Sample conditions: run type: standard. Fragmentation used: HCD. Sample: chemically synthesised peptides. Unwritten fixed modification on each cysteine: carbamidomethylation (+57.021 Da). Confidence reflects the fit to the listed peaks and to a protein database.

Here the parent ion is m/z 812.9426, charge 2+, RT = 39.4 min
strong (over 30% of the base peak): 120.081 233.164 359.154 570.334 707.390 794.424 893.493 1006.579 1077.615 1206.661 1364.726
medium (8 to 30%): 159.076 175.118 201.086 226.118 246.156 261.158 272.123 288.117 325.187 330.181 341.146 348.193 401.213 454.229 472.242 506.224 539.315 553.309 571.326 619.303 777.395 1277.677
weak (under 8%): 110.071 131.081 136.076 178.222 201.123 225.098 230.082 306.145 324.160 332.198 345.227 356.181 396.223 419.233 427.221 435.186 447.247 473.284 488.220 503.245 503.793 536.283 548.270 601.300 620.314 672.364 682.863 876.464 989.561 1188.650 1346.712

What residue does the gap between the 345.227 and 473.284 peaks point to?
Peak-to-peak difference 128.057; matches glutamine (Q), residue mass 128.059.

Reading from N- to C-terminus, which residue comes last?
Arginine (R).

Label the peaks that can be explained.
y1	175.118
y2	246.156
y3	345.227
y4	473.284
y5	570.334
y6	707.390
y7	794.424
y8	893.493
y8^2+	447.247
y9	1006.579
y9^2+	503.793
y10	1077.615
y10^2+	539.315
y11	1206.661
y12	1277.677
y13	1364.726
y13^2+	682.863
b2	261.158
b3	348.193
b4	419.233
b5	548.270
b6	619.303
y5-NH3	553.309
y7-NH3	777.395
y8-NH3	876.464
y9-NH3	989.561
y11-H2O	1188.650
y13-H2O	1346.712
b3-H2O	330.181
b4-H2O	401.213
b6-H2O	601.300
a2	233.164
int SA-CO	131.081
int SA	159.076
int AE	201.086
int IS	201.123
int SH	225.098
int PQ	226.118
int AEA	272.123
int SAE	288.117
int PQV	325.187
int SAEA	359.154
int PQVA	396.223
immonium H	110.071
immonium F	120.081

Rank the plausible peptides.
FISAEALVSHPQVAR (prob. 99%)

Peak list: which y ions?
y1, y2, y3, y4, y5, y6, y7, y8, y9, y10, y11, y12 and y13.